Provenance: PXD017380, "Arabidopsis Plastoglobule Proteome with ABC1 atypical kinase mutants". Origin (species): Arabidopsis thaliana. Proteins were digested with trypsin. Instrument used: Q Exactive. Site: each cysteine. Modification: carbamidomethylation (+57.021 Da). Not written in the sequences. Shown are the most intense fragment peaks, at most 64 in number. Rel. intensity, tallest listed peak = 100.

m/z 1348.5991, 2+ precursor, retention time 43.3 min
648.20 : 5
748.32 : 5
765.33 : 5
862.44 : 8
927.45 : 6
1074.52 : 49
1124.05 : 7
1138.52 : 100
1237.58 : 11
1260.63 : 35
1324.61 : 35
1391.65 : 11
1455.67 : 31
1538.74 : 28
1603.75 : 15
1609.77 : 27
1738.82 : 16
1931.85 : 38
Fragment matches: 1138.52 (y9) | 1237.58 (y10) | 1324.61 (y11) | 1455.67 (y12) | 1931.85 (y16) | 765.33 (b7) | 862.44 (y7-CH4SO) | 1074.52 (y9-CH4SO) | 1260.63 (y11-CH4SO) | 1609.77 (y14-CH4SO) | 748.32 (b7-NH3)
Putative peptide: FDSSTNLEEAFMSVPDLETM[Oxidation]NFR, probability 60%
Neutral mass: 2695.184 Da